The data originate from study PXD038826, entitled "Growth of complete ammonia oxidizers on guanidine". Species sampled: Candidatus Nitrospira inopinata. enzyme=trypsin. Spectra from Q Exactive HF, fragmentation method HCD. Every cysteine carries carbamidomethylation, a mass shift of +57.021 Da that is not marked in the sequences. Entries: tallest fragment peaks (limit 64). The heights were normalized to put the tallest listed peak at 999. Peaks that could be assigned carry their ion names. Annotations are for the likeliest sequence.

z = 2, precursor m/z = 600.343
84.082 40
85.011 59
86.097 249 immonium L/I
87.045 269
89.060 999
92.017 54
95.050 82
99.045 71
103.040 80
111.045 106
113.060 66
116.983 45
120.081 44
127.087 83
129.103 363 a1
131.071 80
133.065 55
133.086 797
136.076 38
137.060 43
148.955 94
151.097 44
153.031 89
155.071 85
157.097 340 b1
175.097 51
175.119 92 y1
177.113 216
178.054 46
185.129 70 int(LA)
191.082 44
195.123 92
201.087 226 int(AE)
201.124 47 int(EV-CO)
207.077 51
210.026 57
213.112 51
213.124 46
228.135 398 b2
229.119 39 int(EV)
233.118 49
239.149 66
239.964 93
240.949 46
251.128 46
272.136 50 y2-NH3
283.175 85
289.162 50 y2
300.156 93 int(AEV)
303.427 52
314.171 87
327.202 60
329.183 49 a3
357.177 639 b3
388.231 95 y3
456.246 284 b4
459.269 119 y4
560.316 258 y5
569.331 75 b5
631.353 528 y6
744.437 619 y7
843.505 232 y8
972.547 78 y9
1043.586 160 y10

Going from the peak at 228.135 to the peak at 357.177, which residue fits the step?
The distance between the peaks is 129.042, which fits the residue mass of glutamate (E), 129.043.

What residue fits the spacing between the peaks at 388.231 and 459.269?
The match is alanine (A): gap 71.038, residue mass 71.037.

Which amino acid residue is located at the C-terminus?
Residue: arginine (R).

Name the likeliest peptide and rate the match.
(carb)-IAEVLATAVNR 90%

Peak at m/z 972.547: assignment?
The peak at m/z 972.547 is the ion y9, which here means the last 9 residues (EVLATAVNR), charge 1+.

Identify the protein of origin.
4-hydroxy-tetrahydrodipicolinate reductase (dapB, A0A0S4KP47), residues 170 to 180.